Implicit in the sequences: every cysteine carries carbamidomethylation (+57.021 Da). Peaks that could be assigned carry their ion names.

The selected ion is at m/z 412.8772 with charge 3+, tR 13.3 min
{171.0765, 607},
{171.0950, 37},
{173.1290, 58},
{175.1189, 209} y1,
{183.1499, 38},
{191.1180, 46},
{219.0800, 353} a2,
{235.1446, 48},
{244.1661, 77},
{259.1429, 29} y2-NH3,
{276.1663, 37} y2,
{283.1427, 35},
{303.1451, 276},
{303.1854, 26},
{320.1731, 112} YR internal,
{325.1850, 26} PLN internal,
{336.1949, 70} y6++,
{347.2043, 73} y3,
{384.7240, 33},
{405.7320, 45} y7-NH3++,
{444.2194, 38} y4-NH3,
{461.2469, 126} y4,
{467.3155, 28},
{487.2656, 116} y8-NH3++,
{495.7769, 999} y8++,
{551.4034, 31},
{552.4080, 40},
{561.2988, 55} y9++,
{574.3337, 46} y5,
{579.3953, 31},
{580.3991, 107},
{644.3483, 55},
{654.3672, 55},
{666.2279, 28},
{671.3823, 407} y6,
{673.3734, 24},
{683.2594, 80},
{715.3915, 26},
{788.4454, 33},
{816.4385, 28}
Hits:
1) DMYRPLNATR: confident, 99%
Mods: none
Chemical formula: C52H85N17O16S
Precursor mass error: +1.4 ppm
Intensity explained: 60%
Order taken from the database: Y3-R4

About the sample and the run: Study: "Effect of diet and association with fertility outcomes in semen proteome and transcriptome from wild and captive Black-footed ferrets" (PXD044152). The sample under study is from Mustela nigripes. Semen from wild and captive black-footed ferrets kept on different diets (wild prairie dog diet, control horsemeat diet, vitamin E supplemented diet, carcass diet) was profiled by proteomics and transcriptomics to explore links between diet, captivity and fertility. For proteomics, semen from animals of the same diet group was pooled because protein amounts were small. Sample details: material: semen (pooled by diet group); method: C18 nanoLC 60 min, Orbitrap Exploris 480, data-dependent acquisition. Digestion was done with trypsin.